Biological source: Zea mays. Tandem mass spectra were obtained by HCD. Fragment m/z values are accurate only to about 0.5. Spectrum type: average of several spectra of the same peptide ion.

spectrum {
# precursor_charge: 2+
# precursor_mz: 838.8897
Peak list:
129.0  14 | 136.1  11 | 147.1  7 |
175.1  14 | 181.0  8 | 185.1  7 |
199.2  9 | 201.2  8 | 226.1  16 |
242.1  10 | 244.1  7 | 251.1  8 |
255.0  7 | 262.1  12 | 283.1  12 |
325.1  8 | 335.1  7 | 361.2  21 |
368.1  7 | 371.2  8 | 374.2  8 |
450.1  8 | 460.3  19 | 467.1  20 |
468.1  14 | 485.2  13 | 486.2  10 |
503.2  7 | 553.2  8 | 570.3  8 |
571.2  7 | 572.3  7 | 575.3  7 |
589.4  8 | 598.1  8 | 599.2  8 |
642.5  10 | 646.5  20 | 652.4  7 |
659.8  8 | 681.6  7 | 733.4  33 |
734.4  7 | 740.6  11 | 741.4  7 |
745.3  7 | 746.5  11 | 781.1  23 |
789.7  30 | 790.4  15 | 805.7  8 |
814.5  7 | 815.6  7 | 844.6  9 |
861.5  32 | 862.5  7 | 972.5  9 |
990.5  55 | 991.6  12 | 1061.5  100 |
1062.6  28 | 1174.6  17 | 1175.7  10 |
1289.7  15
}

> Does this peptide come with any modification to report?
None to report.

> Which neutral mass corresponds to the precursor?
A neutral mass of 1675.765 Da follows from (m/z − 1.00728) × 2.

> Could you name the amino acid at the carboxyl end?
R, arginine.

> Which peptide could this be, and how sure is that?
1. ENGSDIAEQSGEVVSR | 99%

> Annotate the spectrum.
{"1061.5": "y10", "990.5": "y9", "733.4": "y7", "861.5": "y8", "1062.6": "y10+i", "361.2": "y3", "646.5": "y6", "460.3": "y4", "1174.6": "y11", "226.1": "b2-H2O", "1289.7": "y12", "175.1": "y1", "485.2": "b5-H2O", "262.1": "y2", "991.6": "y9+i", "283.1": "b3-H2O", "1175.7": "y11+i", "972.5": "y9-H2O", "599.2": "b6-NH3", "371.2": "b4-NH3", "589.4": "y5", "734.4": "y7+i", "862.5": "y8+i", "503.2": "b5"}

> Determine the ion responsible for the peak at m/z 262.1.
The ion at m/z 262.1 is y2, corresponding to the last 2 residues (SR), charge 1+.

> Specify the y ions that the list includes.
y1, y2, y3, y4, y5, y6, y7, y8, y9, y10, y11 and y12.

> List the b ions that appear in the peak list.
b5.

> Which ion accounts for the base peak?
The m/z 1061.5 peak is y10, meaning the last 10 residues (AEQSGEVVSR), charge 1+.